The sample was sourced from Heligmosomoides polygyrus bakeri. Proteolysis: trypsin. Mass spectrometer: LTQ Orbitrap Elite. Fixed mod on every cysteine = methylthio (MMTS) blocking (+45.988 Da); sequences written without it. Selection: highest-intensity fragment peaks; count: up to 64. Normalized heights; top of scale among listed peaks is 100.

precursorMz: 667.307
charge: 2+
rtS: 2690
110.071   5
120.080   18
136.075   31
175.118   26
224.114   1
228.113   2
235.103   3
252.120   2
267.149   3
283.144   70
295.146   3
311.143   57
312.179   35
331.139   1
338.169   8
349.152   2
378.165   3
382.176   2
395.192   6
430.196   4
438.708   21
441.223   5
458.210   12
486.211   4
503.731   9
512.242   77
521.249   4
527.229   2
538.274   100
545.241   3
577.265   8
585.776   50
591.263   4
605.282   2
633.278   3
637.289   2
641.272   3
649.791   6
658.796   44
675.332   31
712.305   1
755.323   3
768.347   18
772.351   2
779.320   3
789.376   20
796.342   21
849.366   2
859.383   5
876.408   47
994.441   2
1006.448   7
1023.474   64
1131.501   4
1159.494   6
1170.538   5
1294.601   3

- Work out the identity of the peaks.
  538.27 y4, 512.24 y8^2, 283.14 a2, 1023.47 y8, 585.78 y9^2, 876.41 y7, 658.80 parent-NH3^2, 312.18 y2, 136.08 imm Y, 675.33 y5, 175.12 y1, 438.71 y7^2, 796.34 b6, 789.38 y6, 768.35 a6, 120.08 imm F, 458.21 b3, 503.73 y8-NH3^2, 577.27 y9-NH3^2, 338.17 y5^2, 1006.45 y8-NH3, 1159.49 b9, 395.19 y6^2, 1170.54 y9, 859.38 y7-NH3, 441.22 y3, 110.07 imm H, 486.21 FSNH internal, 521.25 y4-NH3, 430.20 y7-NH3^2, 1131.50 a9, 641.27 b5-H2O, 267.15 FF-CO internal, 779.32 b6-NH3, 545.24 b4, 295.15 FF internal, 527.23 b4-H2O, 349.15 FSN internal, 382.18 FFS internal, 772.35 y6-NH3, 331.14 FSN-H2O internal

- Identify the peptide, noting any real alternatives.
  YFFSNHPEHR, 99%

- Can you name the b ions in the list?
  b3, b4, b6 and b9.